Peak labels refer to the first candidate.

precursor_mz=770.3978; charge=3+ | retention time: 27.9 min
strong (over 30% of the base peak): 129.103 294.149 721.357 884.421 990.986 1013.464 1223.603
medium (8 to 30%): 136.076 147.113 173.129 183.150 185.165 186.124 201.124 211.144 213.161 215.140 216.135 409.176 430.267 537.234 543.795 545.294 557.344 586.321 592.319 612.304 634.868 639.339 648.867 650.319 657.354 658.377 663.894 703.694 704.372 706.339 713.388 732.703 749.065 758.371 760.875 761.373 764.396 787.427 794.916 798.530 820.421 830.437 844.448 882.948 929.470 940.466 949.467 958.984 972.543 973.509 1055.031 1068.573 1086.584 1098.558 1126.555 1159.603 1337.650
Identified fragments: 147.11 [y1], 294.15 [y2], 409.18 [y3], 537.23 [y4], 650.32 [y5], 721.36 [y6], 884.42 [y7], 1013.46 [y8], 1126.56 [y9], 1223.60 [y10], 612.30 [y10 2+], 1337.65 [y11], 882.95 [y15 2+], 940.47 [y16 2+], 990.99 [y17 2+], 1055.03 [y18 2+], 703.69 [y18 3+], 1098.56 [y19 2+], 732.70 [y19 3+], 201.12 [b2], 430.27 [b4], 545.29 [b5], 658.38 [b6], 787.43 [b7], 844.45 [b8], 972.54 [b9], 1086.58 [b10], 543.80 [b10 2+], 592.32 [b11 2+], 648.87 [b12 2+], 713.39 [b13 2+], 794.92 [b14 2+], 830.44 [b15 2+], 129.10 [y1-H2O], 586.32 [y5-CH4SO], 657.35 [y6-CH4SO], 820.42 [y7-CH4SO], 949.47 [y8-CH4SO], 1159.60 [y10-CH4SO], 958.98 [y17-CH4SO 2+], 1068.57 [b10-H2O], 704.37 [b13-H2O 2+], 173.13 [a2], 749.07 [precursor-CH4SO 3+], 764.40 [precursor-H2O 3+], 183.15 [internal PL-CO], 186.12 [internal GK], 211.14 [internal PL], 216.14 [internal SK], 136.08 [immonium Y]
Top candidate: ISKTDLEGKNPLEYALQDM[Oxidation]K
Assignment confidence: 99%
Lower-ranked matches: n/a
Mods: oxidation on M19
Formula: C100H165N25O35S
Monoisotopic mass: 2308.1621 Da
Precursor error: +4.1 ppm
Protein match: Small ribosomal subunit protein uS13 (rps13, Q6LXN1)
Protein positions: 12-31
Species: Methanococcus maripaludis
Stretches of unproven order: none

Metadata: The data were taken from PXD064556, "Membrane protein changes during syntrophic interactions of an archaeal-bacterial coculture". The study covers Nitratidesulfovibrio vulgaris str. Hildenborough and Methanococcus maripaludis S2. Experimental condition: treatment: monoculture; material: whole cells; medium: CCMA medium, anaerobic, 37 °C; time: stationary phase. The enzyme used for digestion was trypsin. The fragmentation method was HCD, and the measurements were made on Orbitrap Exploris 480.